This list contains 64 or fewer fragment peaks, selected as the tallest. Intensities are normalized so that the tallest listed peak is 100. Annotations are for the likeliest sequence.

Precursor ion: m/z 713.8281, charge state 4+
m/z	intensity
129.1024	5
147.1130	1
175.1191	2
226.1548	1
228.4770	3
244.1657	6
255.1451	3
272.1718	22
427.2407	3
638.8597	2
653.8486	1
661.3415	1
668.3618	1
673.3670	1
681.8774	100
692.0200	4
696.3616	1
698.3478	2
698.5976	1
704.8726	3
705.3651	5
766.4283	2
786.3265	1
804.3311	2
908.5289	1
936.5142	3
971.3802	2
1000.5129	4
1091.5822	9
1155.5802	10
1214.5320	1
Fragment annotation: y2 = 244.17, y1-H2O = 129.10, b7 = 804.33, y1 = 147.11, y2-H2O = 226.15, y10 = 1214.53, b7-H2O = 786.33
Interpretation: KQEDDSTISTEFEKPSENYHQDPK
Conf.: tentative
Neutral mass: 2851.283 Da

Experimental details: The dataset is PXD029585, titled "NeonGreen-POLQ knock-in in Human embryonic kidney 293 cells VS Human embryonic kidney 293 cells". The biological material was derived from Homo sapiens. Conditions of this sample: strain: HEK-293T; material: nuclear extract; extract: mNeonGreen-Trap immunoprecipitation. Protein digestion was performed with trypsin. Mass spectrometer: Orbitrap Exploris 480. Fragmentation method: HCD.